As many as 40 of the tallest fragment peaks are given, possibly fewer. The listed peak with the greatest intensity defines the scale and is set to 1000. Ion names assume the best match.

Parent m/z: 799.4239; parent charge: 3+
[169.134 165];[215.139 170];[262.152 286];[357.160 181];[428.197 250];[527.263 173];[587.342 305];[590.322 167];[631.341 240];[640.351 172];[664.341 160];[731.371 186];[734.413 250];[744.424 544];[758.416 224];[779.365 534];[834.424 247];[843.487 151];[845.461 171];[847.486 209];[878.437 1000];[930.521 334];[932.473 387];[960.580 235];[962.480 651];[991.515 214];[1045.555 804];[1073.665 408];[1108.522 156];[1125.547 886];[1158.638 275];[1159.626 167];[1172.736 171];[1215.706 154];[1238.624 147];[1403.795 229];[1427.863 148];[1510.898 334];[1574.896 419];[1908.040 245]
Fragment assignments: {"631.341": "y5", "744.424": "y6", "843.487": "y7", "930.521": "y8", "1045.555": "y9", "1158.638": "y10", "834.424": "b8", "962.480": "b9", "1125.547": "b10", "1238.624": "b11", "1108.522": "b10-NH3", "932.473": "b17-NH3++"}
Candidate: NNIQHAGVQYILDSVIDQLQK
How sure: 90%
Mods: none
Mass error: +0.1 ppm
Explained intensity: 40%
Bonds covered: 9 of 20
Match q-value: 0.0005
Source protein: Alpha-mannosidase (man2b1, A0A8M2BH83)
Location: 71-91
Stretches of unproven order: N1-V8, D17-K21

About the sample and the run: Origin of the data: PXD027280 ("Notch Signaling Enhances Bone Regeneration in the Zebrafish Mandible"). The origin of the sample is Danio rerio. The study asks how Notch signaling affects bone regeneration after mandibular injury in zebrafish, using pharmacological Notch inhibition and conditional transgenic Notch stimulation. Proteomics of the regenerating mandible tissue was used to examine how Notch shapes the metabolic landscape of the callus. Sample details: material: regenerating mandible tissue. The digesting enzyme was trypsin. Instrument for these spectra: Q Exactive HF. Fragment m/z values are singly charged equivalents where a charge could be assigned, and as recorded otherwise.